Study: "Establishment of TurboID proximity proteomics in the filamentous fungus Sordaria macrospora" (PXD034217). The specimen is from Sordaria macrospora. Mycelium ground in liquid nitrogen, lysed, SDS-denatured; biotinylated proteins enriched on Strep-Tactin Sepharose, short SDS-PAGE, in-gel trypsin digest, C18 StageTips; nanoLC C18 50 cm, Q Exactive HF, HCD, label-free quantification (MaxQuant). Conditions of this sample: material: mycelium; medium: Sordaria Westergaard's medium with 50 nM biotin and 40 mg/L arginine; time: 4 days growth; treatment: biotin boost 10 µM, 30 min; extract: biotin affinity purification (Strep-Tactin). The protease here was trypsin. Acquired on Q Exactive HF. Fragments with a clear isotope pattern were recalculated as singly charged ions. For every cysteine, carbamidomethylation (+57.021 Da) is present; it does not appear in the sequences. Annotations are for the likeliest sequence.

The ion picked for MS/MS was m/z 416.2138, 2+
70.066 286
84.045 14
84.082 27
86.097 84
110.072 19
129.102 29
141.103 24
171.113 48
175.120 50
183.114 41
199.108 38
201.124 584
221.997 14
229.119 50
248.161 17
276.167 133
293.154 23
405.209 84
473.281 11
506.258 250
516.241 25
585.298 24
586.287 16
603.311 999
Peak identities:
- 175.120: y1
- 276.167: y2
- 405.209: y3
- 506.258: y4
- 603.311: y5
- 229.119: b2
- 585.298: y5-H2O
- 586.287: y5-NH3
- 293.154: y5-H2O 2+
- 201.124: a2
- 171.113: internal-PT-CO
- 199.108: internal-PT
- 70.066: immonium P
- 84.045: immonium E-H2O
- 86.097: immonium L/I
Top candidate: DLPTETR
How sure: confident
Molecular formula: C34H58N10O14; Calculated mass: 830.4134 Da; Explained intensity: 93%; Bond coverage: 5 of 6; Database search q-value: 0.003; Species: Sordaria macrospora; Order not fixed by the main ion series: D1-L2